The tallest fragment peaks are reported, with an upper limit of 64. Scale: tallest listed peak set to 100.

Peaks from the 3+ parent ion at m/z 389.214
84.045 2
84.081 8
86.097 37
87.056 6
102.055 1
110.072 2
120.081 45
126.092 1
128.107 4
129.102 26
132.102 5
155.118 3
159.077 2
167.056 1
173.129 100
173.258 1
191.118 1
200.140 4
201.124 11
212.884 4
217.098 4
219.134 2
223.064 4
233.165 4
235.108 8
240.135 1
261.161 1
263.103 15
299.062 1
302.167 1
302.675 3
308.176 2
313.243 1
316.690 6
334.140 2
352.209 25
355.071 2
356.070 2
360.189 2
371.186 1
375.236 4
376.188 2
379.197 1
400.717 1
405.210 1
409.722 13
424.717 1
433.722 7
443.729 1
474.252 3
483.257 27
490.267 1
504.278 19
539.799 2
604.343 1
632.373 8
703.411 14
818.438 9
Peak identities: y2 = 219.13, y3 = 375.24, y4 = 504.28, y5 = 632.37, y5²⁺ = 316.69, y6 = 703.41, y6²⁺ = 352.21, y7 = 818.44, y7²⁺ = 409.72, y8²⁺ = 483.26, y9²⁺ = 539.80, b2 = 201.12, b8²⁺ = 474.25, y5-NH3²⁺ = 308.18, y7-H2O²⁺ = 400.72, a2 = 173.13, internal AK = 200.14, internal LF-CO = 233.17, internal FD-CO = 235.11, internal LF = 261.16, internal FD = 263.10, internal FDA = 334.14, internal LFD = 376.19, E-H2O immonium = 84.05, K-NH3 immonium = 84.08, L/I immonium = 86.10, E immonium = 102.06, F immonium = 120.08
Best match: SLFDAKERTV
Conf.: confident, 99%
Molecular formula: C51H84N14O17; Monoisotopic mass: 1164.6139 Da; Bond coverage: 8 of 9; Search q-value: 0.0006; Protein: Nuclear receptor subfamily 1 group D member 2 (NR1D2, Q14995); Organism: Homo sapiens; Neutral mass: 1164.620 Da

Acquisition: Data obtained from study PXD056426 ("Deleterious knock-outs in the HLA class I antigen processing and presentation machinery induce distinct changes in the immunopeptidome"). Organism: Homo sapiens. Proteolytic digestion was not part of the sample preparation. The fragmentation method was HCD, and the measurements were made on Q Exactive HF.